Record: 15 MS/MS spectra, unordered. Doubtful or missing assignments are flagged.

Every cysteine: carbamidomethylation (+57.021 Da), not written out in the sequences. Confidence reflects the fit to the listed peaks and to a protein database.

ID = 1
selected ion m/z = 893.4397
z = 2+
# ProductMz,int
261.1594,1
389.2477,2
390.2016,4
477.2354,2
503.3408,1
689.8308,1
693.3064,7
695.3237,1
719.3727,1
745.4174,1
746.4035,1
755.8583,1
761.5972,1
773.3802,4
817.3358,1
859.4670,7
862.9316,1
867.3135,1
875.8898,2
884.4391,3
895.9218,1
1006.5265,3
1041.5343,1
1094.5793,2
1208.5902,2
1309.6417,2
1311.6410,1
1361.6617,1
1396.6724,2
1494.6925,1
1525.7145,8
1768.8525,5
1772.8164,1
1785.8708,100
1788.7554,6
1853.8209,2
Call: FLESTDSFNNELK[+86.0368]R (confidence 0.90)
Protein: SWI/SNF-related matrix-associated actin-dependent regulator of chromatin subfamily E member 1 (Smarce1, O54941)
Position in protein: 259-272
Measured neutral mass: 1784.865 Da
Fragment ions: 261.1594 b2, 389.2477 y2, 390.2016 b3, 477.2354 b4, 689.8308 y11-H2O(2+), 693.3064 b6, 745.4174 y5, 859.4670 y6, 884.4391 prec-H2O(2+), 1006.5265 y7, 1208.5902 y9, 1309.6417 y10, 1396.6724 y11, 1525.7145 y12, 1785.8708 prec

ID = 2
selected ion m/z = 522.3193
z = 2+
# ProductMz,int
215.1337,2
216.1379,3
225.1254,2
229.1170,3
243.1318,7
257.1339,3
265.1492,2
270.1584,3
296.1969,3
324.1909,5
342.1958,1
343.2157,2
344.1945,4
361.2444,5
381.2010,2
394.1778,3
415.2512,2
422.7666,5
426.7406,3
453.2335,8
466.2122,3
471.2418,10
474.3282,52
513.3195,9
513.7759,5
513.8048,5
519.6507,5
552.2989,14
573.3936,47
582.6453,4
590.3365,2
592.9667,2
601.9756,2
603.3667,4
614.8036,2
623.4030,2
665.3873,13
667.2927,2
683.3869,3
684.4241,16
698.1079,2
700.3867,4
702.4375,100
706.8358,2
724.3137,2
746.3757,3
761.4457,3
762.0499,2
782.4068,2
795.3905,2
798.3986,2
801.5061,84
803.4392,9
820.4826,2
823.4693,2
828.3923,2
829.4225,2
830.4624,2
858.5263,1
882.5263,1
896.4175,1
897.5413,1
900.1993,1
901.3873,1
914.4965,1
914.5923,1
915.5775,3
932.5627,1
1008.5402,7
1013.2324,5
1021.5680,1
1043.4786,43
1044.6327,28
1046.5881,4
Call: ELVEVIK[+86.0368]K (confidence 0.85)
Protein: Inositol 1,4,5-trisphosphate-gated calcium channel ITPR1 (Itpr1, P11881)
Position in protein: 2119-2126
Measured neutral mass: 1042.624 Da
Fragment ions: 225.1254 b2-H2O, 229.1170 int VE, 243.1318 b2, 324.1909 b3-H2O, 342.1958 b3, 343.2157 y5-NH3(2+), 361.2444 y2, 453.2335 b4-H2O, 471.2418 b4, 474.3282 y3, 513.3195 prec-H2O(2+), 513.8048 prec-NH3(2+), 552.2989 b5-H2O, 573.3936 y4, 665.3873 b6-H2O, 683.3869 b6, 684.4241 y5-H2O, 702.4375 y5, 801.5061 y6, 897.5413 b7, 914.5923 y7

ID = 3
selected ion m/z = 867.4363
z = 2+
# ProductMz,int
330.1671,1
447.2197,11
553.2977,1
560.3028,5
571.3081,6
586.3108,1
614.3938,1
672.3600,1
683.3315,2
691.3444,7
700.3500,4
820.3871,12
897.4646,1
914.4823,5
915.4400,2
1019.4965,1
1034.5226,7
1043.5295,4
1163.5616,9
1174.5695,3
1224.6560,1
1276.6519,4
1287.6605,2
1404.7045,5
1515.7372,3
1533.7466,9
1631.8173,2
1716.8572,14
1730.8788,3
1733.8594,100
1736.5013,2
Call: SIEQLEK[+86.0368]EMLN[+0.9840]GQK (confidence 0.35)
Measured neutral mass: 1732.858 Da
Fragment ions: 330.1671 b3, 447.2197 y4, 553.2977 b5-H2O, 560.3028 y5, 571.3081 b5, 586.3108 int LEK[+86.0368]E, 672.3600 a6, 683.3315 b6-NH3, 691.3444 y6, 700.3500 b6, 820.3871 y7, 897.4646 b7-NH3, 914.4823 b7, 1034.5226 y8, 1043.5295 b8, 1163.5616 y9, 1174.5695 b9, 1276.6519 y10, 1287.6605 b10, 1404.7045 y11, 1515.7372 y12-H2O, 1533.7466 y12, 1733.8594 prec

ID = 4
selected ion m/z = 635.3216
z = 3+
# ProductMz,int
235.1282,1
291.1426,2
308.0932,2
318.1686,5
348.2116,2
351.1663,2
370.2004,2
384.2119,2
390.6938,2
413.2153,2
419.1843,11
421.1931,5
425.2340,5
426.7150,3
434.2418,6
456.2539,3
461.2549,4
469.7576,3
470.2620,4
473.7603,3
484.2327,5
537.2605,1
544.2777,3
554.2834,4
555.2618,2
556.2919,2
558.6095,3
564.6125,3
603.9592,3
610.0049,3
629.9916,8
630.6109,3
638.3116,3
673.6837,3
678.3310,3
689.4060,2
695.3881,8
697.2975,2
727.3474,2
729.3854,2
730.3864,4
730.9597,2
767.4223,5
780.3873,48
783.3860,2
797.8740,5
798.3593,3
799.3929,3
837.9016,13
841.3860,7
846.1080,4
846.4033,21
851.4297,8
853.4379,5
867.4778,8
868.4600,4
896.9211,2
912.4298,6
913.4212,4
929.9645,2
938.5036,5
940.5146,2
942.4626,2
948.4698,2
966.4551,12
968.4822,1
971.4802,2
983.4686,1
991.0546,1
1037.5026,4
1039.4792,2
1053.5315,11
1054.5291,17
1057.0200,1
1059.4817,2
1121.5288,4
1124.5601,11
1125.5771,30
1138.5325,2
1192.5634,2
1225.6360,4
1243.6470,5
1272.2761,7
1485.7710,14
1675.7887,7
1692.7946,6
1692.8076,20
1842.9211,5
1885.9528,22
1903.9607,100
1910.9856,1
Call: VIPHFTATADAFK[+86.0368]EDR (confidence 0.90)
Protein: Protein disulfide-isomerase A5 (Pdia5, Q921X9)
Position in protein: 430-445
Measured neutral mass: 1902.943 Da
Fragment ions: 390.6938 y5(2+), 419.1843 y3, 425.2340 b8-H2O(2+), 434.2418 b8(2+), 469.7576 b9(2+), 695.3881 b6, 780.3873 y5, 797.8740 y13(2+), 799.3929 b14-NH3(2+), 837.9016 y14-NH3(2+), 846.4033 y14(2+), 851.4297 y6, 867.4778 b8, 938.5036 b9, 966.4551 y7, 1037.5026 y8, 1053.5315 b10, 1121.5288 y9-NH3, 1124.5601 b11, 1138.5325 y9, 1192.5634 y10-NH3, 1485.7710 b13, 1903.9607 prec

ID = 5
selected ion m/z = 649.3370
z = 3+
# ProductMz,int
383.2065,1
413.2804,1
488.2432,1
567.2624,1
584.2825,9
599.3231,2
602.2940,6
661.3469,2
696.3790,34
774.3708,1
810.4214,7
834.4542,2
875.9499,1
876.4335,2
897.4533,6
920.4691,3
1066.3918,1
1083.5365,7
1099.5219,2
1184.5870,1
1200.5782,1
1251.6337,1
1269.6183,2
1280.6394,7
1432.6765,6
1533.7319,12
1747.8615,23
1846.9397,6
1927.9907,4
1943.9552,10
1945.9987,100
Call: VVK[+86.0368]TYAVSHTQEDLNR (confidence 0.40)
Measured neutral mass: 1944.989 Da
Fragment ions: 413.2804 b3, 774.3708 y6, 1099.5219 y9, 1269.6183 y11, 1432.6765 y12, 1533.7319 y13, 1747.8615 y14, 1846.9397 y15, 1945.9987 prec

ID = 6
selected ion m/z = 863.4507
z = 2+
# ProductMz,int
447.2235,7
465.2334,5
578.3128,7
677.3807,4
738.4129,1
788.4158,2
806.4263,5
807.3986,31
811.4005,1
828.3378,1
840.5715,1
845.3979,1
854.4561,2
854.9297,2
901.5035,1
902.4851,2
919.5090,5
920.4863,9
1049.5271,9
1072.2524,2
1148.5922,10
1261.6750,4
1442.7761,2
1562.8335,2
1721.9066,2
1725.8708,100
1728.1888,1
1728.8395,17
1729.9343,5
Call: YSK[+86.0368]IVEIPFNSTNK (confidence 0.90)
Protein: Sodium/potassium-transporting ATPase subunit alpha-1 (Atp1a1, Q8VDN2)
Position in protein: 474-487
Measured neutral mass: 1724.887 Da
Fragment ions: 447.2235 b3-H2O, 465.2334 b3, 578.3128 b4, 677.3807 b5, 738.4129 y12(2+), 788.4158 b6-H2O, 806.4263 b6, 807.3986 y7, 854.4561 prec-H2O(2+), 854.9297 prec-NH3(2+), 901.5035 b7-H2O, 902.4851 b7-NH3, 919.5090 b7, 920.4863 y8, 1049.5271 y9, 1148.5922 y10, 1261.6750 y11, 1562.8335 y13

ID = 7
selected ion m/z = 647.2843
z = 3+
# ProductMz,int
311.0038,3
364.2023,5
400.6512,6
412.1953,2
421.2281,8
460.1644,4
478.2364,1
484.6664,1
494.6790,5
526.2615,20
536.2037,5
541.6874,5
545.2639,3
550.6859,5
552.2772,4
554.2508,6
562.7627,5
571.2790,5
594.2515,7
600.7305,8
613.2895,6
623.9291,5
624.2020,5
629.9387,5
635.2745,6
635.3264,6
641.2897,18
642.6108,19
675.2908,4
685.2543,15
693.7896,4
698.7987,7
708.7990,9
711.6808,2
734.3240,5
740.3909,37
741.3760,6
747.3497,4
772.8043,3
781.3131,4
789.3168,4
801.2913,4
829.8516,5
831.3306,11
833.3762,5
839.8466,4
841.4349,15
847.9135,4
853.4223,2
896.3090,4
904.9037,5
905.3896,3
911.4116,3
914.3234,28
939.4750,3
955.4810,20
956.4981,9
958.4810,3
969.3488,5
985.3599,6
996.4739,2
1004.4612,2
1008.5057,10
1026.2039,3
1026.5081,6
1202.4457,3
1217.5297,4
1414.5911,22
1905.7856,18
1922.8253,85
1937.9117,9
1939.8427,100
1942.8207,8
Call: QHGCMANDANTK[+86.0368]YTSR (confidence 0.90)
Protein: ADP-ribosylation factor GTPase-activating protein 2 (Arfgap2, Q99K28)
Position in protein: 94-109
Measured neutral mass: 1938.831 Da
Fragment ions: 421.2281 y6(2+), 478.2364 y7(2+), 484.6664 b9-NH3(2+), 526.2615 y4, 541.6874 b10-NH3(2+), 562.7627 y9-NH3(2+), 571.2790 y9(2+), 600.7305 b11(2+), 641.2897 prec-H2O(3+), 685.2543 b6, 698.7987 b12-H2O(2+), 740.3909 y5, 789.3168 b13(2+), 831.3306 b14-NH3(2+), 839.8466 b14(2+), 841.4349 y6, 896.3090 b8-H2O, 914.3234 b8, 955.4810 y7, 985.3599 b9, 1008.5057 y8-H2O, 1026.5081 y8, 1414.5911 b12, 1939.8427 prec

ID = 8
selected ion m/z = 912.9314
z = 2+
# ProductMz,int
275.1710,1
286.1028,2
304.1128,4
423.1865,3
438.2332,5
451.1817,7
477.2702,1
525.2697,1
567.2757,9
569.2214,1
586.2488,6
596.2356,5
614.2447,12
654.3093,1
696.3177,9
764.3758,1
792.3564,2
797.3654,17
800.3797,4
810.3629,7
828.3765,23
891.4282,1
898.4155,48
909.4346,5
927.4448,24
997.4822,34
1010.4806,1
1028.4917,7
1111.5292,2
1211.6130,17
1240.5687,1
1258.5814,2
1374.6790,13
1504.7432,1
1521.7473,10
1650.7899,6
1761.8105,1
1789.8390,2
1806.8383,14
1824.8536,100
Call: SSEFYK[+86.0368]VTTEEYQK (confidence 0.90)
Protein: MICOS complex subunit Mic19 (Chchd3, Q9CRB9)
Position in protein: 152-165
Measured neutral mass: 1823.848 Da
Fragment ions: 275.1710 y2, 286.1028 b3-H2O, 304.1128 b3, 423.1865 a4, 438.2332 y3, 451.1817 b4, 477.2702 int YK[+86.0368]V, 525.2697 int FYK[+86.0368], 567.2757 y4, 586.2488 a5, 596.2356 b5-H2O, 614.2447 b5, 654.3093 int EFYK[+86.0368], 696.3177 y5, 797.3654 y6, 800.3797 a6, 810.3629 b6-H2O, 828.3765 b6, 898.4155 y7, 909.4346 b7-H2O, 927.4448 b7, 997.4822 y8, 1010.4806 b8-H2O, 1028.4917 b8, 1111.5292 b9-H2O, 1211.6130 y9, 1240.5687 b10-H2O, 1258.5814 b10, 1374.6790 y10, 1521.7473 y11, 1650.7899 y12, 1824.8536 prec

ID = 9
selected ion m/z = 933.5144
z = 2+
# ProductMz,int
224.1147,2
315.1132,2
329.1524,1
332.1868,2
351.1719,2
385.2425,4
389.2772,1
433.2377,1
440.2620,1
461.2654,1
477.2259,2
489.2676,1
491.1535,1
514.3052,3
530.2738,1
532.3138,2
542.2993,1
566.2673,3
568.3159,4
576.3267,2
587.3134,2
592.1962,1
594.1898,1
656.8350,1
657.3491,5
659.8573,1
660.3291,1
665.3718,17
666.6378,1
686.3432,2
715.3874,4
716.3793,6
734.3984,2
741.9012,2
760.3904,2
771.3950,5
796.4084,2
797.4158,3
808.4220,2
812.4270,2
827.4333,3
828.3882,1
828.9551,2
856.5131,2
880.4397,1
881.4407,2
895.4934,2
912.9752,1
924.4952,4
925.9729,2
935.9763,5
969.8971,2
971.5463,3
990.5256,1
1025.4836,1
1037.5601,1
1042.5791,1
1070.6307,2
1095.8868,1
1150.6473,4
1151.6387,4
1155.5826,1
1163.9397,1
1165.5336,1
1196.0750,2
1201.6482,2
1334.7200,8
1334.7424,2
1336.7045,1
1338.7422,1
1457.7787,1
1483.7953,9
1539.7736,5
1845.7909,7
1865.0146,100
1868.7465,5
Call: unidentified
Measured neutral mass: 1865.014 Da

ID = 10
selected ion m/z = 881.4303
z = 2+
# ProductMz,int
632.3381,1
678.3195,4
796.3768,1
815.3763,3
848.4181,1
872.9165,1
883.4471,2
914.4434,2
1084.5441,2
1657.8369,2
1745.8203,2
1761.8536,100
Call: AVK[+72.0211]NFTDVHPDYGAR (confidence 0.35)
Measured neutral mass: 1760.846 Da
Fragment ions: 632.3381 b5, 678.3195 y6, 796.3768 y13(2+), 815.3763 y7, 848.4181 b7, 872.9165 prec-NH3(2+), 914.4434 y8, 1084.5441 b9, 1761.8536 prec

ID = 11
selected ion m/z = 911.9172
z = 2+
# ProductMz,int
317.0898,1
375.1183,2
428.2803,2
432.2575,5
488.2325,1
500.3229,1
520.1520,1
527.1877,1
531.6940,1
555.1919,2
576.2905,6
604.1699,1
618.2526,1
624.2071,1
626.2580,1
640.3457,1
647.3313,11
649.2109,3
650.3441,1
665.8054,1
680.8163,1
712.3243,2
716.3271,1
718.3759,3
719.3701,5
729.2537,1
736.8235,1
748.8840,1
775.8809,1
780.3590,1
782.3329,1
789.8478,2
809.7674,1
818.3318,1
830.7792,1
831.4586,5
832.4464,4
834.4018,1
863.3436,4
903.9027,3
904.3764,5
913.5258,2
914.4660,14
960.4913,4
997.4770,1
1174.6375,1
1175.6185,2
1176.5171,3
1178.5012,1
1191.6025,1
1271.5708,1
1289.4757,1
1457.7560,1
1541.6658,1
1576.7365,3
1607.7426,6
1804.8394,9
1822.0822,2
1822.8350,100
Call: M[+15.9949]EENEK[+86.0368]ELAACQLR (confidence 0.40)
Measured neutral mass: 1821.820 Da
Fragment ions: 576.2905 y4, 647.3313 y5, 649.2109 b5, 718.3759 y6, 831.4586 y7, 863.3436 b6, 960.4913 y8, 1174.6375 y9, 1176.5171 b9, 1822.8350 prec

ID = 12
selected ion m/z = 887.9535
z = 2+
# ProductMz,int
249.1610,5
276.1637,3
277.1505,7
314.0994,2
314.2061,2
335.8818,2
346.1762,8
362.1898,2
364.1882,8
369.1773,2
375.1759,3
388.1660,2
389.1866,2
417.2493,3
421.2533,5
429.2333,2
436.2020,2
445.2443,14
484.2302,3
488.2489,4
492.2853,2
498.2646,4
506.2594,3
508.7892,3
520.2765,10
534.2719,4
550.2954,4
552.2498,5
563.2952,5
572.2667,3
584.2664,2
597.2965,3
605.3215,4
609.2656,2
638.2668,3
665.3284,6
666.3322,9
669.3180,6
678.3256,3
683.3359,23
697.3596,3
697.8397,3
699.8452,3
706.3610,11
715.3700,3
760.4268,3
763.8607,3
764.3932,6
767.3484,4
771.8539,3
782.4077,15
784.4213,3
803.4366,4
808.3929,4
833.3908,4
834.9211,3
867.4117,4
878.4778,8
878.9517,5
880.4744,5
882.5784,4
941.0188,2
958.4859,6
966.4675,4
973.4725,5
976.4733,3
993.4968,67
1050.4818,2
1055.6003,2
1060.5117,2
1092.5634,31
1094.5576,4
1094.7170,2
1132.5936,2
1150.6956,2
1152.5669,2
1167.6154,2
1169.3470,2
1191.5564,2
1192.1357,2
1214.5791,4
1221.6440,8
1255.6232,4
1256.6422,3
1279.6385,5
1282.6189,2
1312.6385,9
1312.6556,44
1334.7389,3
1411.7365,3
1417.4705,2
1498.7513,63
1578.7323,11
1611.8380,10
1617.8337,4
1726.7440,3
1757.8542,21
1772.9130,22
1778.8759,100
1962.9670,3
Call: YISVGYVDNK[+86.0368]EFVR (confidence 0.90)
Measured neutral mass: 1773.892 Da
Fragment ions: 249.1610 a2, 277.1505 b2, 346.1762 b3-H2O, 364.1882 b3, 421.2533 y3, 445.2443 b4-H2O, 488.2489 y7-H2O(2+), 520.2765 b5, 550.2954 y4, 665.3284 b6-H2O, 669.3180 b11-NH3(2+), 683.3359 b6, 697.3596 y11-H2O(2+), 697.8397 y11-NH3(2+), 706.3610 y11(2+), 764.3932 b7-H2O, 782.4077 b7, 878.4778 y6, 878.9517 prec-H2O(2+), 976.4733 y7-NH3, 993.4968 y7, 1092.5634 y8, 1255.6232 y9, 1312.6556 y10, 1411.7365 y11, 1498.7513 y12, 1611.8380 y13

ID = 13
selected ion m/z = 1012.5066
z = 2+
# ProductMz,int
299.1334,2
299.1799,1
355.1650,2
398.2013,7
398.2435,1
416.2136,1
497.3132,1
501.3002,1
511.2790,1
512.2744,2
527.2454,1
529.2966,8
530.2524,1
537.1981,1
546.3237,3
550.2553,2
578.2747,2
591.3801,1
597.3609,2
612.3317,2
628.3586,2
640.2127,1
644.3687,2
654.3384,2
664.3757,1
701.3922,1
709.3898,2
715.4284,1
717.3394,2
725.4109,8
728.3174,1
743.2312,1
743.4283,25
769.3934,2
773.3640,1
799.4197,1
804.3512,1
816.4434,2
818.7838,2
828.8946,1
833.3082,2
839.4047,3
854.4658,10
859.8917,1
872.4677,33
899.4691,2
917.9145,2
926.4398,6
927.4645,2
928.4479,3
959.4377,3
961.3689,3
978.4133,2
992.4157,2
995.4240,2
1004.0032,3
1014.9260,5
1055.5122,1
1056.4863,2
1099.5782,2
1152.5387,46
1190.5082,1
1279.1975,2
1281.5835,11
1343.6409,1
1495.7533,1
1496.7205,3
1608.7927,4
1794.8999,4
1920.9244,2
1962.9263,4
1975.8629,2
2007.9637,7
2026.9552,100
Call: TQSVLK[+86.0368]EPEPTDTTTYK (confidence 0.40)
Measured neutral mass: 2022.999 Da
Fragment ions: 299.1334 b3-H2O, 398.2013 b4-H2O, 416.2136 b4, 501.3002 a5, 512.2744 y4, 529.2966 b5, 715.4284 a6, 725.4109 b6-H2O, 743.4283 b6, 854.4658 b7-H2O, 872.4677 b7, 926.4398 y8, 1004.0032 prec-NH3(2+), 1152.5387 y10, 1281.5835 y11, 1608.7927 y13, 1794.8999 y15

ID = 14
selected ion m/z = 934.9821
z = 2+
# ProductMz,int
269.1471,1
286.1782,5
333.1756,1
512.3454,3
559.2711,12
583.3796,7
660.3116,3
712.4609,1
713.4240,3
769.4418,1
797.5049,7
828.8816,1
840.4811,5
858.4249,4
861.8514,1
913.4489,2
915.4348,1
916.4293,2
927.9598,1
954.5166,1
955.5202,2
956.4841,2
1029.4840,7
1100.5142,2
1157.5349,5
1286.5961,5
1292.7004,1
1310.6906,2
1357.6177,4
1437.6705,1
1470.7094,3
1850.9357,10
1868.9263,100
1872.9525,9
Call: AK[+86.0368]IIAEGANGPTTPEADK (confidence 0.85)
Protein: Glutamate dehydrogenase 1, mitochondrial (Glud1, P26443)
Position in protein: 398-415
Measured neutral mass: 1867.950 Da
Fragment ions: 269.1471 b2-NH3, 286.1782 b2, 333.1756 y3, 512.3454 b4, 559.2711 y5, 583.3796 b5, 660.3116 y6, 769.4418 b7, 840.4811 b8, 858.4249 y8, 915.4348 y9, 954.5166 b9, 955.5202 b9 13C, 1029.4840 y10, 1100.5142 y11, 1157.5349 y12, 1286.5961 y13, 1292.7004 b13-H2O, 1310.6906 b13, 1357.6177 y14, 1470.7094 y15

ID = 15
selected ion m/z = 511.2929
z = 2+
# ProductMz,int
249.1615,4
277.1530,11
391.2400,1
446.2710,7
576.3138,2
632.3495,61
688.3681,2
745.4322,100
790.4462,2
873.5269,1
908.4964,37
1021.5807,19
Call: IYIWK[+86.0368]GR (confidence 0.90)
Protein: Macrophage-capping protein (Capg, P24452)
Position in protein: 297-303
Measured neutral mass: 1020.571 Da
Fragment ions: 249.1615 a2, 277.1530 b2, 446.2710 y3, 576.3138 b4, 632.3495 y4, 745.4322 y5, 790.4462 b5, 908.4964 y6, 1021.5807 prec

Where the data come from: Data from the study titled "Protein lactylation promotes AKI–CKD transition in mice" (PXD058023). Source species: Mus musculus. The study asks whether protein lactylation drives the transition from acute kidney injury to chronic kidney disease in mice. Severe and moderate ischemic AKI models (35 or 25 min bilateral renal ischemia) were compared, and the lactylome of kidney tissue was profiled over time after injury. The proteins underwent trypsin digestion. These spectra were measured on timsTOF Pro. Processing: isotope clusters collapsed and converted to charge 1; other peaks left as measured.